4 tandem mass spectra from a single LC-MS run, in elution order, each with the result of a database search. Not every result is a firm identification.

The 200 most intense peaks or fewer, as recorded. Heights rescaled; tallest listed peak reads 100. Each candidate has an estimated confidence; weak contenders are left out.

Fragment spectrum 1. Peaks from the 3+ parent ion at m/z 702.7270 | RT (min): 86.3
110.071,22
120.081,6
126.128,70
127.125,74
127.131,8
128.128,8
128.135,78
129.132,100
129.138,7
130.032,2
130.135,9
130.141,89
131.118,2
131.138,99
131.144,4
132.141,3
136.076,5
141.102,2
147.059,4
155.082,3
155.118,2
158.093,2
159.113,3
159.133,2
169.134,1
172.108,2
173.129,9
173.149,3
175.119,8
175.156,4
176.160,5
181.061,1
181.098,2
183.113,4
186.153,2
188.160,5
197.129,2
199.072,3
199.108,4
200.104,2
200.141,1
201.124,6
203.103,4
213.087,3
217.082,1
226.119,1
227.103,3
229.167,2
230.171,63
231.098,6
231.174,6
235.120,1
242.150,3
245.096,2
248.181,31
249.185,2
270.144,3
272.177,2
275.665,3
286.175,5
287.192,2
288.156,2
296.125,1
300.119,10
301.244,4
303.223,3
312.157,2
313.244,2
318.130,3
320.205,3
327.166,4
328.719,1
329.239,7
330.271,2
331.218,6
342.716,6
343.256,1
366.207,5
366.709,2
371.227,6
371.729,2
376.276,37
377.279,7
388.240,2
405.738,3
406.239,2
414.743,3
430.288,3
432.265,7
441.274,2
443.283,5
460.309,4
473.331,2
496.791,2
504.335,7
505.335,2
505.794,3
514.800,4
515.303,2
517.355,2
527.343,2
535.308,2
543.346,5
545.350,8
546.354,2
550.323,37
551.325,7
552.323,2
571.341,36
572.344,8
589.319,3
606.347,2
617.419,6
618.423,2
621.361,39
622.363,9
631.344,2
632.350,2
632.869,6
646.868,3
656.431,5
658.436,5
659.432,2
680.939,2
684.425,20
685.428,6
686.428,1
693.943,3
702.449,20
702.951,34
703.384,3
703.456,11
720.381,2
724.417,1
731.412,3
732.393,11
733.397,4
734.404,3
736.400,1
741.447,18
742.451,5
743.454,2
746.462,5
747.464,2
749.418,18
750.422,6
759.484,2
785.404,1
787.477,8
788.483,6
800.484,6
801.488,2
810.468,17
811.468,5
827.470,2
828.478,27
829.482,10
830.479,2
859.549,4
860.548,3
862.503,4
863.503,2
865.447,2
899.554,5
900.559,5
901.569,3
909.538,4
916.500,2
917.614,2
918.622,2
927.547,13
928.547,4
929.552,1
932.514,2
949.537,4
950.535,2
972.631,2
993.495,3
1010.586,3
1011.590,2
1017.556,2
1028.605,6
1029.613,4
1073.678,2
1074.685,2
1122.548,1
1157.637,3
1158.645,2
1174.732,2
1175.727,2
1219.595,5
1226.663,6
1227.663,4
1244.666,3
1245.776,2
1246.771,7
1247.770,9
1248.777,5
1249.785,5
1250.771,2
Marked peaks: {"376.28": "y1 +K[+229.1629]", "550.32": "y2 +C[+71.0371]", "275.67": "y2++", "621.36": "y3 +A", "749.42": "y4 +Q", "862.50": "y5 +L", "949.54": "y6 +S", "329.24": "b1 +[+229.1629]-V", "443.28": "b2 +N", "571.34": "b3 +Q", "684.43": "b4 +I", "741.45": "b5 +G", "828.48": "b6 +S", "927.55": "b7 +V", "1157.64": "b9 +TE", "1244.67": "b10 +S", "731.41": "y4-H2O", "732.39": "y4-NH3", "932.51": "y6-NH3", "724.42": "b5-NH3", "810.47": "b6-H2O", "909.54": "b7-H2O", "1010.59": "b8-H2O", "1226.66": "b10-H2O", "301.24": "a1", "543.35": "a3", "656.43": "a4", "800.48": "a6", "899.55": "a7", "172.11": "internal-QA-CO", "173.13": "internal-VT-CO", "183.11": "internal-VT-H2O", "199.07": "internal-ES-H2O", "200.10": "internal-QA", "201.12": "internal-VT", "203.10": "internal-TE-CO", "213.09": "internal-TE-H2O", "217.08": "internal-ES", "231.10": "internal-TE", "242.15": "internal-QI", "270.14": "internal-SVT-H2O", "288.16": "internal-SVT", "300.12": "internal-TES-H2O", "318.13": "internal-TES", "230.17": "intact tag", "126.13": "tag reporter", "127.13": "tag reporter", "127.13": "tag reporter", "128.13": "tag reporter", "128.14": "tag reporter", "129.13": "tag reporter", "129.14": "tag reporter", "130.14": "tag reporter", "130.14": "tag reporter", "131.14": "tag reporter", "131.14": "tag reporter", "132.14": "tag reporter iso1", "231.17": "intact tag iso1", "377.28": "y1 iso1", "551.33": "y2 iso1", "572.34": "b3 iso1", "622.36": "y3 iso1", "685.43": "b4 iso1", "686.43": "b4 iso2", "733.40": "y4-NH3 iso1", "734.40": "y4-NH3 iso2", "742.45": "b5 iso1", "743.45": "b5 iso2", "750.42": "y4 iso1", "801.49": "a6 iso1", "811.47": "b6-H2O iso1", "829.48": "b6 iso1", "830.48": "b6 iso2", "863.50": "y5 iso1", "900.56": "a7 iso1", "901.57": "a7 iso2", "928.55": "b7 iso1", "929.55": "b7 iso2", "950.54": "y6 iso1", "1011.59": "b8-H2O iso1", "1158.65": "b9 iso1", "1227.66": "b10-H2O iso1"}
Best candidate: [+229.1629]-VNQIGSVTESLQAC[+71.0371]K[+229.1629] (0.55); [+229.1629]-VNQIGSVTESIQAC[+71.0371]K[+229.1629] (0.35)
I/L variants: identical fragment masses.
Measured neutral mass: 2105.159 Da

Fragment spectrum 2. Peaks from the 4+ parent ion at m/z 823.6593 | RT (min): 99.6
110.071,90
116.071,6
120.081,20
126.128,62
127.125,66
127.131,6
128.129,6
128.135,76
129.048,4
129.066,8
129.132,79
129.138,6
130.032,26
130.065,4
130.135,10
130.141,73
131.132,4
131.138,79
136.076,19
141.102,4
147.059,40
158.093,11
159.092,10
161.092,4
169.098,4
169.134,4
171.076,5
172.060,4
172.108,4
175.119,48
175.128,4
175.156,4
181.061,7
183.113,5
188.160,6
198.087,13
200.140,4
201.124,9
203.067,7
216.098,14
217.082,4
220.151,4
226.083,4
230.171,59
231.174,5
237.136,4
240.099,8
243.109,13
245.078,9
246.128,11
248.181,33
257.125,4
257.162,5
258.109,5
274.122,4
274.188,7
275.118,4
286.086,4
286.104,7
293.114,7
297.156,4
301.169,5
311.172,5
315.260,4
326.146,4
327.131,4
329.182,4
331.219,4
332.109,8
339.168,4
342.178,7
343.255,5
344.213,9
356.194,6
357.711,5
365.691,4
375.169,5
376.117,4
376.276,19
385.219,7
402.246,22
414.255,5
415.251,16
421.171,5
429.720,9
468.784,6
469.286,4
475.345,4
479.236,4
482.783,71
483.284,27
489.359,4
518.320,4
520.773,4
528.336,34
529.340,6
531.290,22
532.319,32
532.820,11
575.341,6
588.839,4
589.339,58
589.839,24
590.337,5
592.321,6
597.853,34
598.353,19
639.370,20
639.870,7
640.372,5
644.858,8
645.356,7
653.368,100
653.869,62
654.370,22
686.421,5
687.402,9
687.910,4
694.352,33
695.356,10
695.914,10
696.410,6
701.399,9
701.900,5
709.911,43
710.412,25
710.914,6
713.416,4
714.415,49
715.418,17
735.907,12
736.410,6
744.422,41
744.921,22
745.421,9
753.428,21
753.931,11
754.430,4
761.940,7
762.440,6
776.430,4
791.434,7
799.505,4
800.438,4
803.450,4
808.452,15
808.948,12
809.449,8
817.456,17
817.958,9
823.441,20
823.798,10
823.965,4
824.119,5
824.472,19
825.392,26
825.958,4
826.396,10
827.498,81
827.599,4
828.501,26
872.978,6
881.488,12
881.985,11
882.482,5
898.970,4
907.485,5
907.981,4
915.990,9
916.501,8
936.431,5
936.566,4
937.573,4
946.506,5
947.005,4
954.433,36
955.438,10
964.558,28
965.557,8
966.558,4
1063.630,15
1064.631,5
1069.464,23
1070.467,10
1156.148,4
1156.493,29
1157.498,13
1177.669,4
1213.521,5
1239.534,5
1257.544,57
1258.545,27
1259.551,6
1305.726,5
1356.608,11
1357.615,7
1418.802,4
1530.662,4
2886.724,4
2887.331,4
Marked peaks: {"175.12": "y1 +R", "274.19": "y2 +V", "402.25": "y3 +Q", "531.29": "y4 +E", "694.35": "y5 +Y", "825.39": "y6 +M", "954.43": "y7 +E", "1069.46": "y8 +D", "1156.49": "y9 +S", "1257.54": "y10 +T", "1356.61": "y11 +V", "1530.66": "y12 +C[+71.0371]", "344.21": "b1 +[+229.1629]-N", "415.25": "b2 +A", "528.34": "b3 +L", "714.42": "b4 +W", "827.50": "b5 +L", "964.56": "b6 +H", "482.78": "b6++", "1063.63": "b7 +V", "532.32": "b7++", "1177.67": "b8 +N", "589.34": "b8++", "1305.73": "b9 +Q", "653.37": "b9++", "1418.80": "b10 +L", "709.91": "b10++", "753.43": "b11++ +S", "817.46": "b12++ +Q", "881.49": "b13++ +Q", "158.09": "y1-NH3", "257.16": "y2-NH3", "385.22": "y3-NH3", "339.17": "y5-NH3++", "936.43": "y7-H2O", "1239.53": "y10-H2O", "644.86": "b9-NH3++", "701.40": "b10-NH3++", "744.42": "b11-H2O++", "808.45": "b12-H2O++", "872.98": "b13-NH3++", "686.42": "a4", "799.51": "a5", "936.57": "a6", "183.11": "internal-LS-H2O", "198.09": "internal-SQ-H2O", "201.12": "internal-LS", "203.07": "internal-SD", "216.10": "internal-SQ", "217.08": "internal-DE-CO", "237.14": "internal-HV", "240.10": "internal-EQ-H2O", "243.11": "internal-NQ", "245.08": "internal-DE", "246.13": "internal-C[+71.0371]V-CO", "257.13": "internal-QQ", "258.11": "internal-EQ", "274.12": "internal-C[+71.0371]V", "293.11": "internal-YE", "311.17": "internal-QLS-H2O", "329.18": "internal-QLS", "332.11": "internal-SDE", "342.18": "internal-VNQ", "356.19": "internal-NQL", "375.17": "internal-C[+71.0371]VT", "376.12": "internal-DEM", "421.17": "internal-YEQ", "479.24": "internal-HVNQ", "110.07": "H immonium", "136.08": "Y immonium", "159.09": "W immonium", "230.17": "intact tag", "126.13": "tag reporter", "127.13": "tag reporter", "127.13": "tag reporter", "128.13": "tag reporter", "128.14": "tag reporter", "129.13": "tag reporter", "129.14": "tag reporter", "130.14": "tag reporter", "130.14": "tag reporter", "131.13": "tag reporter", "131.14": "tag reporter", "231.17": "intact tag iso1", "483.28": "b6++ iso1", "529.34": "b3 iso1", "532.82": "b7++ iso1", "589.84": "b8++ iso1", "590.34": "b8++ iso2", "645.36": "b9-NH3++ iso1", "653.87": "b9++ iso1", "654.37": "b9++ iso2", "695.36": "y5 iso1", "701.90": "b10-NH3++ iso1", "710.41": "b10++ iso1", "710.91": "b10++ iso2", "715.42": "b4 iso1", "744.92": "b11-H2O++ iso1", "745.42": "b11-H2O++ iso2", "753.93": "b11++ iso1", "754.43": "b11++ iso2", "808.95": "b12-H2O++ iso1", "809.45": "b12-H2O++ iso2", "817.96": "b12++ iso1", "826.40": "y6 iso1", "828.50": "b5 iso1", "881.99": "b13++ iso1", "882.48": "b13++ iso2", "937.57": "a6 iso1", "955.44": "y7 iso1", "965.56": "b6 iso1", "966.56": "b6 iso2", "1064.63": "b7 iso1", "1070.47": "y8 iso1", "1157.50": "y9 iso1", "1258.55": "y10 iso1", "1259.55": "y10 iso2", "1357.62": "y11 iso1"}
Best candidate: [+229.1629]-NALWLHVNQLSQQC[+71.0371]VTSDEMYEQVR (0.90)
Organism: Homo sapiens; Measured neutral mass: 3290.608 Da

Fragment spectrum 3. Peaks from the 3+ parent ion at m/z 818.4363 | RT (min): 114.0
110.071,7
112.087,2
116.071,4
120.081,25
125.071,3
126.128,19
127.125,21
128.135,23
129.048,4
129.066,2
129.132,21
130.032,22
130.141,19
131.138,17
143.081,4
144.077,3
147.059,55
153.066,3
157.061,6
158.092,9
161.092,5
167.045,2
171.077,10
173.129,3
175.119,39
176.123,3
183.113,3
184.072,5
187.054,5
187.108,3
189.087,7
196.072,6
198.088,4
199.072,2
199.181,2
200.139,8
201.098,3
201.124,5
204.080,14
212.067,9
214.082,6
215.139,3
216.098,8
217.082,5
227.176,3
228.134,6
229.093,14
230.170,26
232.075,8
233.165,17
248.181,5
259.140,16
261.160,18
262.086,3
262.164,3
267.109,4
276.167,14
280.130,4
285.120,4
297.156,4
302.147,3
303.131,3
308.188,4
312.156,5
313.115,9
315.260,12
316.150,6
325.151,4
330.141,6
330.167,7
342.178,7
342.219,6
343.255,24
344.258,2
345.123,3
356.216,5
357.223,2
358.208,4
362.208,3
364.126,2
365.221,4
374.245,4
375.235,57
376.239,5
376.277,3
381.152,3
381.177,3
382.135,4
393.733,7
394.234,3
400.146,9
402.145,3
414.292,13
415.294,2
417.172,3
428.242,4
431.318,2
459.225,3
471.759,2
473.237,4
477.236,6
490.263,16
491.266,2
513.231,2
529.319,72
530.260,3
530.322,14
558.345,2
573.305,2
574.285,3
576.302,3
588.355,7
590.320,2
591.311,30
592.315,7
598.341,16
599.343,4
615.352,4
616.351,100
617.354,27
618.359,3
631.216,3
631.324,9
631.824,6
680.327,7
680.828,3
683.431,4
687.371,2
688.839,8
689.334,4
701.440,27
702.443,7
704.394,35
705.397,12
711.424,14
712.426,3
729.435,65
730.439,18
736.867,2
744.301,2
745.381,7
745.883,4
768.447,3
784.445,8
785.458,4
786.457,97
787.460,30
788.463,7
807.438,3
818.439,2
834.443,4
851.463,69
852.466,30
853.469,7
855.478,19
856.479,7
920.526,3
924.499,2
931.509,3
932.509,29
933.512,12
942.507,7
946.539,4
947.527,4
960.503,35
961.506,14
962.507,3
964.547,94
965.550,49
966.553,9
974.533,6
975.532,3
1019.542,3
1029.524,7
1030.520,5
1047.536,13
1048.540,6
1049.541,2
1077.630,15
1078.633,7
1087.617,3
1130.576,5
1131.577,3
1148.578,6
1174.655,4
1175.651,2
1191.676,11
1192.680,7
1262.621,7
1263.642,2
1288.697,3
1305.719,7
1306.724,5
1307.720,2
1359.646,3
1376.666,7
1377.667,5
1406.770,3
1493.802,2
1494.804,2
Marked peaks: {"175.12": "y1 +R", "276.17": "y2 +T", "375.24": "y3 +V", "490.26": "y4 +D", "591.31": "y5 +T", "704.39": "y6 +L", "851.46": "y7 +F", "964.55": "y8 +L", "1077.63": "y9 +I", "1191.68": "y10 +N", "1305.72": "y11 +N", "1406.77": "y12 +T", "1493.80": "y13 +S", "343.26": "b1 +[+229.1629]-I", "414.29": "b2 +A", "529.32": "b3 +D", "616.35": "b4 +S", "729.44": "b5 +I", "786.46": "b6 +G", "960.50": "b7 +C[+71.0371]", "1047.54": "b8 +S", "1148.58": "b9 +T", "1262.62": "b10 +N", "1376.67": "b11 +N", "158.09": "y1-NH3", "259.14": "y2-NH3", "357.22": "y3-H2O", "358.21": "y3-NH3", "473.24": "y4-NH3", "573.31": "y5-H2O", "574.29": "y5-NH3", "687.37": "y6-NH3", "834.44": "y7-NH3", "946.54": "y8-H2O", "947.53": "y8-NH3", "1174.66": "y10-NH3", "1288.70": "y11-NH3", "598.34": "b4-H2O", "711.42": "b5-H2O", "768.45": "b6-H2O", "1029.52": "b8-H2O", "1130.58": "b9-H2O", "1359.65": "b11-NH3", "315.26": "a1", "588.36": "a4", "701.44": "a5", "932.51": "a7", "1019.54": "a8", "818.44": "precursor+++", "161.09": "internal-ST-CO", "171.08": "internal-ST-H2O", "173.13": "internal-SI-CO", "183.11": "internal-SI-H2O", "189.09": "internal-ST", "198.09": "internal-TN-H2O", "199.07": "internal-TD-H2O", "199.18": "internal-IL-CO", "200.14": "internal-NI-CO", "201.10": "internal-NN-CO", "201.12": "internal-SI", "204.08": "internal-GC[+71.0371]-CO", "215.14": "internal-LT", "216.10": "internal-TN", "217.08": "internal-TD", "227.18": "internal-IL", "228.13": "internal-NI", "229.09": "internal-NN", "232.08": "internal-GC[+71.0371]", "233.17": "internal-LF-CO", "261.16": "internal-LF", "262.09": "internal-C[+71.0371]S", "285.12": "internal-STN-H2O", "303.13": "internal-STN", "312.16": "internal-LTD-H2O", "316.15": "internal-DSI", "330.14": "internal-TNN", "330.17": "internal-LTD", "342.18": "internal-NNI", "362.21": "internal-FLT", "374.25": "internal-ILF", "417.17": "internal-STNN", "477.24": "internal-FLTD", "112.09": "R-NH3 immonium", "120.08": "F immonium", "230.17": "intact tag", "126.13": "tag reporter", "127.13": "tag reporter", "128.14": "tag reporter", "129.13": "tag reporter", "130.14": "tag reporter", "131.14": "tag reporter", "176.12": "y1 iso1", "262.16": "internal-LF iso1", "344.26": "b1 iso1", "376.24": "y3 iso1", "415.29": "b2 iso1", "491.27": "y4 iso1", "530.32": "b3 iso1", "592.32": "y5 iso1", "599.34": "b4-H2O iso1", "617.35": "b4 iso1", "618.36": "b4 iso2", "702.44": "a5 iso1", "705.40": "y6 iso1", "712.43": "b5-H2O iso1", "730.44": "b5 iso1", "787.46": "b6 iso1", "788.46": "b6 iso2", "852.47": "y7 iso1", "853.47": "y7 iso2", "933.51": "a7 iso1", "961.51": "b7 iso1", "962.51": "b7 iso2", "965.55": "y8 iso1", "966.55": "y8 iso2", "1030.52": "b8-H2O iso1", "1048.54": "b8 iso1", "1049.54": "b8 iso2", "1078.63": "y9 iso1", "1131.58": "b9-H2O iso1", "1175.65": "y10-NH3 iso1", "1192.68": "y10 iso1", "1306.72": "y11 iso1", "1307.72": "y11 iso2", "1377.67": "b11 iso1", "1494.80": "y13 iso1"}
Best candidate: [+229.1629]-IADSIGC[+71.0371]STNNILFLTDVTR (0.90)
Organism: Homo sapiens; Measured neutral mass: 2452.287 Da

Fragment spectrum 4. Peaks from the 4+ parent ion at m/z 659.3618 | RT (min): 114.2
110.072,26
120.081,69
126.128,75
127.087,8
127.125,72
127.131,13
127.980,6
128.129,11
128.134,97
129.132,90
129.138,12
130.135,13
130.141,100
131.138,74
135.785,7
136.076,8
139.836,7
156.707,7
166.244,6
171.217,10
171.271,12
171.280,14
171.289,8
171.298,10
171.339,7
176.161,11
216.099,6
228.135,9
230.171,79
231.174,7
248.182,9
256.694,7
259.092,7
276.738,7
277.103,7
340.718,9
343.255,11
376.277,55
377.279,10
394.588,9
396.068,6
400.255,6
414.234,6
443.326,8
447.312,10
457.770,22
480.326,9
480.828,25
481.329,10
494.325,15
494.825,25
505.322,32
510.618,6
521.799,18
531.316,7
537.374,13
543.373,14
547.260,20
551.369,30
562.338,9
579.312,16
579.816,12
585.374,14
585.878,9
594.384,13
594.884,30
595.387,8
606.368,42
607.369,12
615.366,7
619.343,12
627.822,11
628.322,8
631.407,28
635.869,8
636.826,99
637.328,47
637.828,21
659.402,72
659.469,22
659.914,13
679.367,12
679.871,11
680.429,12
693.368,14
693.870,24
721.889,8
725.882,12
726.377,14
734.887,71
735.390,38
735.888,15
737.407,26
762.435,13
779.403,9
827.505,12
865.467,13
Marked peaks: {"376.28": "y1 +K(+229.16)", "505.32": "y2 +E", "606.37": "y3 +T", "737.41": "y4 +M", "865.47": "y5 +Q", "343.26": "b1 +(+229.16)-I", "543.37": "b3 +IS", "680.43": "b4 +H", "340.72": "b4++", "827.51": "b5 +F", "457.77": "b6++ +S", "521.80": "b7++ +Q", "579.31": "b8++ +D", "636.83": "b9++ +D", "693.37": "b10++ +L", "779.40": "b12++ +TA", "627.82": "b9-H2O++", "734.89": "b11-H2O++", "216.10": "internal-SQ", "228.14": "internal-VQ", "110.07": "H immonium", "120.08": "F immonium", "230.17": "intact tag", "126.13": "tag reporter", "127.13": "tag reporter", "127.13": "tag reporter", "128.13": "tag reporter", "128.13": "tag reporter", "129.13": "tag reporter", "129.14": "tag reporter", "130.14": "tag reporter", "130.14": "tag reporter", "131.14": "tag reporter", "231.17": "intact tag iso1", "377.28": "y1 iso1", "579.82": "b8++ iso1", "607.37": "y3 iso1", "628.32": "b9-H2O++ iso1", "637.33": "b9++ iso1", "637.83": "b9++ iso2", "693.87": "b10++ iso1", "735.39": "b11-H2O++ iso1", "735.89": "b11-H2O++ iso2"}
Best candidate: (+229.16)-IISHFSQDDLTALVQMTEK(+229.16) (0.99)
Formula: C111[13C]8H194N26[15N]2O36S; Organism: Homo sapiens; Measured neutral mass: 2633.418 Da

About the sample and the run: Sample species: Homo sapiens. The sample: strain: HUDEP2; material: cells; mixed conditions: wild type and HBB knockout. The digestion used trypsin. Instrument and fragmentation method: LTQ Orbitrap, HCD.